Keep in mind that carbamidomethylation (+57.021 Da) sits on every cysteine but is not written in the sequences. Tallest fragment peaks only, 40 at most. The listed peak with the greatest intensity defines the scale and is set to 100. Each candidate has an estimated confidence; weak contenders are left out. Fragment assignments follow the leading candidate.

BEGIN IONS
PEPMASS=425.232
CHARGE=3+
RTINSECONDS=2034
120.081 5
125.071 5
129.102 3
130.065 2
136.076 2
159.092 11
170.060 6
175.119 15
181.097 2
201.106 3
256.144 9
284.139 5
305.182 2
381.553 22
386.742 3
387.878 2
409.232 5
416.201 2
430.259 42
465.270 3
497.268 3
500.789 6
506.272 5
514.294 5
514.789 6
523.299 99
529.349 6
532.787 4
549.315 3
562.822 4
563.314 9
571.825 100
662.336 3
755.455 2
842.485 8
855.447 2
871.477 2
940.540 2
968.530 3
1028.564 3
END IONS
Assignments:
159.092: W immonium
175.119: y1
201.106: a2
256.144: int. PW-CO
284.139: int. PW
381.553: y10+++
386.742: y7++
430.259: y8++
514.294: y9-H2O++
514.789: y9-NH3++
523.299: y9++
529.349: y5
562.822: y10-H2O++
563.314: y10-NH3++
571.825: y10++
755.455: y7-NH3
842.485: y8-NH3
1028.564: y9-NH3
Candidate: MPWSSRGALLR (prob. 0.99)
Mods: none
Matched intensity: 83%
Cleavages seen: 6 of 10
Precursor neutral mass: 1272.674 Da

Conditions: The spectra were recorded with HCD fragmentation. The peptides are synthetic standards.